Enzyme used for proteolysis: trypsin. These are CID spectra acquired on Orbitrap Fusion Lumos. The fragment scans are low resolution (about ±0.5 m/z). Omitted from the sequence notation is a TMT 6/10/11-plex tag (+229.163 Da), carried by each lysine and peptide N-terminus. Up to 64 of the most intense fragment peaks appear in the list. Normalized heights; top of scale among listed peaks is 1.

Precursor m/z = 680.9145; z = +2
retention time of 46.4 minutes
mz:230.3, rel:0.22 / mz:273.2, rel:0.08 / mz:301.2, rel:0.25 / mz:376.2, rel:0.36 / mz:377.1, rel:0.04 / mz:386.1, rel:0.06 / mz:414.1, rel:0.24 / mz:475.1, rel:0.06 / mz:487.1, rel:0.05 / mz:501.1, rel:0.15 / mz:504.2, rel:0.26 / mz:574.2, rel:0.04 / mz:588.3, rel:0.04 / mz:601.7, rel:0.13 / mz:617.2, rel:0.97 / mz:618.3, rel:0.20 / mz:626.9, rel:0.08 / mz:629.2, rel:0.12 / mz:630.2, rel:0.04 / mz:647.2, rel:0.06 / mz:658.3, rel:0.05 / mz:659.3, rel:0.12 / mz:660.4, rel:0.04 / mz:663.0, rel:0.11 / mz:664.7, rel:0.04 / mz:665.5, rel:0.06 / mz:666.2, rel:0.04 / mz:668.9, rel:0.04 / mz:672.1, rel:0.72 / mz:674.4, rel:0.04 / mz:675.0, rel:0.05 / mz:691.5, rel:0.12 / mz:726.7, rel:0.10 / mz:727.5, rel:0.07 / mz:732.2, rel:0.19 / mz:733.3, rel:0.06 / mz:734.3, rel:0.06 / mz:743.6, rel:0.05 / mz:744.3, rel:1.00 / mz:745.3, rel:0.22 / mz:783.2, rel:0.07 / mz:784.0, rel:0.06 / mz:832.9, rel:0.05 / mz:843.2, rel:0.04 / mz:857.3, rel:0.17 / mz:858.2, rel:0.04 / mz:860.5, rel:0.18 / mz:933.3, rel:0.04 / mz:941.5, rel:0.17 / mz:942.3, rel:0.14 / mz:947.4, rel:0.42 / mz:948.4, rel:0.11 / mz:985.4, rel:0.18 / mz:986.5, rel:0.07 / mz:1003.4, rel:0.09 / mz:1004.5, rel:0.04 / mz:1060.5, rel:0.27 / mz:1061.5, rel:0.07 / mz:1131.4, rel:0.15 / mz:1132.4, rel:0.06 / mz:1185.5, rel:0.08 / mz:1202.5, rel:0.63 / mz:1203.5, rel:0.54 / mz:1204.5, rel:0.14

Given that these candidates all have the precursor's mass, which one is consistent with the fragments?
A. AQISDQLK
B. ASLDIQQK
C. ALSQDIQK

C

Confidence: 0.99
Fragment annotation: 273.2: a1 | 301.2: b1 | 376.2: y1 | 377.1: y1 isotope | 386.1: a2 | 414.1: b2 | 487.1: y2-NH3 | 501.1: b3 | 504.2: y2 | 617.2: y3 | 618.3: y3 isotope | 629.2: b4 | 630.2: b4 isotope | 672.1: precursor-H2O++ | 732.2: y4 | 733.3: y4 isotope | 744.3: b5 | 745.3: b5 isotope | 843.2: y5-NH3 | 857.3: b6 | 858.2: b6 isotope | 860.5: y5 | 947.4: y6 | 948.4: y6 isotope | 985.4: b7 | 986.5: b7 isotope | 1060.5: y7 | 1061.5: y7 isotope